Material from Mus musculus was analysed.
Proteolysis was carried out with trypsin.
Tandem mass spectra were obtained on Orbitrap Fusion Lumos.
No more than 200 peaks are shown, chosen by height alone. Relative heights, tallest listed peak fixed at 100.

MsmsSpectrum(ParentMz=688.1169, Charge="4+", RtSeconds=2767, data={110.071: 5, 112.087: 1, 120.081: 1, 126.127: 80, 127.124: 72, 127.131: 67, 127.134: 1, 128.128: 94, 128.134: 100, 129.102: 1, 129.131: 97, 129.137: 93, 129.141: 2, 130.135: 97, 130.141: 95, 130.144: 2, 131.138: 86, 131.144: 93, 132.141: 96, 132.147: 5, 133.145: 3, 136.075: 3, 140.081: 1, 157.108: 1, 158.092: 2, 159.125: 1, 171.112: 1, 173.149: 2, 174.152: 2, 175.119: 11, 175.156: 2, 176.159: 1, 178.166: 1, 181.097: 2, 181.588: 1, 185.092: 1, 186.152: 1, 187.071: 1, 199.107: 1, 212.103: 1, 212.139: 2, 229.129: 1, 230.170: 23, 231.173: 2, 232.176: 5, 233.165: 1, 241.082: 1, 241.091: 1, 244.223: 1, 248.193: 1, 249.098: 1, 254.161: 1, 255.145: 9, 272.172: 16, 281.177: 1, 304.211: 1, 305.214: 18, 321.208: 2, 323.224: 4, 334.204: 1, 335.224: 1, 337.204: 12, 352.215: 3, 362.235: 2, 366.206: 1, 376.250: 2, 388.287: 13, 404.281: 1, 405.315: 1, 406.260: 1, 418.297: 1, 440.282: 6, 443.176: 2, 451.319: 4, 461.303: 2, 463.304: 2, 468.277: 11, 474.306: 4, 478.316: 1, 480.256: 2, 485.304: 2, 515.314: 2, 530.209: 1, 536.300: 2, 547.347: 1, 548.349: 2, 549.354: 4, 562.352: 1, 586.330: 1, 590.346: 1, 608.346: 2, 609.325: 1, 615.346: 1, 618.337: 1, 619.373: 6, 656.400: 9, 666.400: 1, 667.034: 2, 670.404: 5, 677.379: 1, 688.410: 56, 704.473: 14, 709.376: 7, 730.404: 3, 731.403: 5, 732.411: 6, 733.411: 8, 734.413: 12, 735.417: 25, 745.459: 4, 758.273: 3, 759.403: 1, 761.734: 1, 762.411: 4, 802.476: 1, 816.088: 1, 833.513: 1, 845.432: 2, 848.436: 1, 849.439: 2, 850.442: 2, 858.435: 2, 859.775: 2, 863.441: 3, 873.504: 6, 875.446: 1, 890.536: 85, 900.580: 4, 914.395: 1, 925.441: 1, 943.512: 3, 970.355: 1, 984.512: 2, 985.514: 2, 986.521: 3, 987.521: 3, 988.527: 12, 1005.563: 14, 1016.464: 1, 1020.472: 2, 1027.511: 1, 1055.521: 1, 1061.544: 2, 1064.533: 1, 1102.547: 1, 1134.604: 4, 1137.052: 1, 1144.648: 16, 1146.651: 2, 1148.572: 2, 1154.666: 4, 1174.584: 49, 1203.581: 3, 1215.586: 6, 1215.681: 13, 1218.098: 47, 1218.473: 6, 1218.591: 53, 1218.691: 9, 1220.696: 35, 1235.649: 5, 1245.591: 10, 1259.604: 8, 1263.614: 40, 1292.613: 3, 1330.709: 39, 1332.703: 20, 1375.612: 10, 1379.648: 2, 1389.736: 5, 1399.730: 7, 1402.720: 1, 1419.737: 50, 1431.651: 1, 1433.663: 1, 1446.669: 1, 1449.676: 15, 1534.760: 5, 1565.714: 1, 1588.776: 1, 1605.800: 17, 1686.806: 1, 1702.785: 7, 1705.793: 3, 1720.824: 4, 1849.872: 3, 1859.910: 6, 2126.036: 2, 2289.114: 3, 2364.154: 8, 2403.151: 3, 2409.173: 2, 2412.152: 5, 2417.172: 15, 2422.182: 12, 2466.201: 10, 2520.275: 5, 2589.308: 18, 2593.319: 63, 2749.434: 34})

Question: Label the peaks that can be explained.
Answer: 175.119 = y1 +R; 272.172 = y2 +P; 704.473 = y3 +K[TMTpro]; 833.513 = y4 +E; 890.536 = y5 +G; 1005.563 = y6 +D; 1134.604 = y7 +E; 1235.649 = y8 +T; 1332.703 = y9 +P; 1419.737 = y10 +S; 1534.760 = y11 +D; 1605.800 = y12 +A; 1720.824 = y13 +D; 1849.872 = y14 +E; 925.441 = y14(2+); 468.277 = b1 +[TMTpro]-Y; 900.580 = b2 +K[TMTpro]; 515.314 = b3(2+) +E; 1144.648 = b4 +D; 1215.681 = b5 +A; 608.346 = b5(2+); 1330.709 = b6 +D; 709.376 = b7(2+) +S; 1859.910 = b11; 157.108 = y1-H2O; 158.092 = y1-NH3; 254.161 = y2-H2O; 255.145 = y2-NH3; 873.504 = y5-NH3; 988.527 = y6-NH3; 609.325 = y8-H2O(2+); 1402.720 = y10-NH3; 1588.776 = y12-NH3; 1399.730 = b7-H2O; 440.282 = a1; 2749.434 = p; 443.176 = int. PTED; 619.373 = int. GEK[TMTpro]; 677.379 = int. K[TMTpro]ED; 112.087 = imm R-NH3; 136.075 = imm Y; 305.214 = intact tag; 126.127 = reporter ion; 127.124 = reporter ion; 127.131 = reporter ion; 127.134 = reporter ion; 128.128 = reporter ion; 128.134 = reporter ion; 129.131 = reporter ion; 129.137 = reporter ion; 129.141 = reporter ion; 130.135 = reporter ion; 130.141 = reporter ion; 130.144 = reporter ion; 131.138 = reporter ion; 131.144 = reporter ion; 132.141 = reporter ion; 132.147 = reporter ion; 133.145 = reporter ion

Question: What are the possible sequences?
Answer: [TMTpro]-YK[TMTpro]EDADSPTEDGEK[TMTpro]PR - high

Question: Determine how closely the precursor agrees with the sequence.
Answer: Compared with the calculated m/z (688.1170), the error amounts to -0.1 ppm.

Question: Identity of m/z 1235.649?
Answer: That's y8 at m/z 1235.649, in other words the last 8 residues (TEDGEKPR), charge 1+.